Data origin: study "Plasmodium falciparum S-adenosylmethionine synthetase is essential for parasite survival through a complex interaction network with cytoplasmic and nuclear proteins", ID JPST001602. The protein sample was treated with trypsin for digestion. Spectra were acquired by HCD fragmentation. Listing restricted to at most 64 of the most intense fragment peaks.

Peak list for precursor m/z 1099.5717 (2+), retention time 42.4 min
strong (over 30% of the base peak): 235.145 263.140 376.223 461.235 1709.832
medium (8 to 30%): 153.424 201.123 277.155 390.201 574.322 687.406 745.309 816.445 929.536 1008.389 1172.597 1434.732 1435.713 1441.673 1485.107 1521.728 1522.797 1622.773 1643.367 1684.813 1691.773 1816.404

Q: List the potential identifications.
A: VYLISTSFDNELEIIANEK, probability 99%

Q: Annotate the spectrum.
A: 390.201 (y3), 461.235 (y4), 574.322 (y5), 687.406 (y6), 816.445 (y7), 929.536 (y8), 1172.597 (y10), 1434.732 (y12), 1521.728 (y13), 1622.773 (y14), 1709.832 (y15), 263.140 (b2), 376.223 (b3), 235.145 (a2), 201.123 (internal IS), 277.155 (internal YL)

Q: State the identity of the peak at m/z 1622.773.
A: Ion y14 is the peak at m/z 1622.773: the last 14 residues (TSFDNELEIIANEK), charge 1+.

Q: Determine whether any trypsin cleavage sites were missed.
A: None present.